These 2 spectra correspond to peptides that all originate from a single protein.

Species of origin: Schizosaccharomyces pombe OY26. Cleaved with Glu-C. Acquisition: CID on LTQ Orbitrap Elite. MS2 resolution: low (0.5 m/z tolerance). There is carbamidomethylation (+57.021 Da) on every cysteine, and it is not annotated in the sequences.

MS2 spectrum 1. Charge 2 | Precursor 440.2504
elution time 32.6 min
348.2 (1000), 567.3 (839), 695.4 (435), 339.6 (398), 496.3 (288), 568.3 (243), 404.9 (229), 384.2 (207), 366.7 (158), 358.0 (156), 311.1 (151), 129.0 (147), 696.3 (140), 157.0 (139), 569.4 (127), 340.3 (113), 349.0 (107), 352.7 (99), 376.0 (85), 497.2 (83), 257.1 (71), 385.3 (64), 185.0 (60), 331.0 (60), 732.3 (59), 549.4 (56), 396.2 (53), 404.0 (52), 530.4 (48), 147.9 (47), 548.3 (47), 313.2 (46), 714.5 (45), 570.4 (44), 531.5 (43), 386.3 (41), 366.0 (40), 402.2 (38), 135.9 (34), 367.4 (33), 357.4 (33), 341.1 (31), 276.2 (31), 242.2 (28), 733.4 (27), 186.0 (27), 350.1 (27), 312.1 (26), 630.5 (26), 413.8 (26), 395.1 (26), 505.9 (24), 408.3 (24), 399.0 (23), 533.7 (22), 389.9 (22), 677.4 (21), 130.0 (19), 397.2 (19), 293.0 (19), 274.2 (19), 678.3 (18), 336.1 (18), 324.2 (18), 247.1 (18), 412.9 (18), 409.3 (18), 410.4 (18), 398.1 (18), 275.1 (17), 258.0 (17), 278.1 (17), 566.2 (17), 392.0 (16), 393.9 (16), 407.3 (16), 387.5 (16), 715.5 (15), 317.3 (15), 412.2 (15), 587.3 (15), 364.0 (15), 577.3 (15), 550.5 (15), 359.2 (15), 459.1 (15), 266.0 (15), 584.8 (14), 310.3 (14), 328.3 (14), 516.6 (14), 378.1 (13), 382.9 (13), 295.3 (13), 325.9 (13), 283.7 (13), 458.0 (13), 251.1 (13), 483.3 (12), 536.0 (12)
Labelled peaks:
m/z 157.0: a2
m/z 311.1: y2
m/z 313.2: b3
m/z 348.2: y6++
m/z 366.7: b7++
m/z 384.2: b4
m/z 385.3: b4 M+1
m/z 404.9: y7++
m/z 496.3: y4
m/z 497.2: y4 M+1
m/z 567.3: y5
m/z 568.3: y5 M+1
m/z 569.4: b6
m/z 570.4: b6 M+1
m/z 677.4: y6-H2O
m/z 695.4: y6
m/z 696.3: y6 M+1
m/z 714.5: b7-H2O
m/z 732.3: b7
m/z 733.4: b7 M+1
Best match: ALKAGKYE
Confidence: confident, 99%
Other contenders: -

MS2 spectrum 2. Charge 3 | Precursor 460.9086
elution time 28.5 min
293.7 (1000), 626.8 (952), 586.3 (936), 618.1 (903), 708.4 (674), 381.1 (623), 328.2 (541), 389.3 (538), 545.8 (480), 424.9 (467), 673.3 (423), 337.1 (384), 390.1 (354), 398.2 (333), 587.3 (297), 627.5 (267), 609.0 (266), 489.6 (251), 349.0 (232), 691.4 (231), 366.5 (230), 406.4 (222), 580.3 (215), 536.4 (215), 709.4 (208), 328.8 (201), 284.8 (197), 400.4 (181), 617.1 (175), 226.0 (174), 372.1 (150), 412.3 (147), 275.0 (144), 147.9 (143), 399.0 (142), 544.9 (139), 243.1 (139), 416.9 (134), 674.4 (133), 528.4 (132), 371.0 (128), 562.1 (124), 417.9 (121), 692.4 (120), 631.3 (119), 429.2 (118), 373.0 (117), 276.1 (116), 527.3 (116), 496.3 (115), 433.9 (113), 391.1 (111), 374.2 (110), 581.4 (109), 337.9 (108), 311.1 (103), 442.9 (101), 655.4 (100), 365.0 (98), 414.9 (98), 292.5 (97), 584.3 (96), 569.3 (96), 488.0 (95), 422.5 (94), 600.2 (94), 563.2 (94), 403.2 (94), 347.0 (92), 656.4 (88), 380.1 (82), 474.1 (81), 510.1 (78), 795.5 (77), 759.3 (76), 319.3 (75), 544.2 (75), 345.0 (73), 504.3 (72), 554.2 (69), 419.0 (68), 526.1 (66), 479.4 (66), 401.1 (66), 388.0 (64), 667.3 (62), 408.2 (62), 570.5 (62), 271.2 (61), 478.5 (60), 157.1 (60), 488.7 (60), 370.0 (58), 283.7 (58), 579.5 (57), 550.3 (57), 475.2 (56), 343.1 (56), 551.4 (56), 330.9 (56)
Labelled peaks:
m/z 293.7: y5++
m/z 337.1: y6++
m/z 389.3: b7-H2O++ or b3-NH3
m/z 398.2: b7++
m/z 496.3: b9++
m/z 545.8: y10++
m/z 569.3: y5-NH3
m/z 580.3: b5
m/z 581.4: b5 M+1
m/z 586.3: y5
m/z 587.3: y5 M+1
m/z 626.8: y11++
m/z 673.3: y6
m/z 674.4: y6 M+1
m/z 708.4: b6
m/z 709.4: b6 M+1
m/z 795.5: b7
Best match: KYNSSKSPVNKE
Confidence: confident, 99%
Other contenders: -

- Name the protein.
  Eukaryotic translation initiation factor 4 gamma (tif471, Q10475).

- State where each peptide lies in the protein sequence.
  KYNSSKSPVNKE (77-88), ALKAGKYE (822-829).

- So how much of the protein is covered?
  20/1403 residues (1%).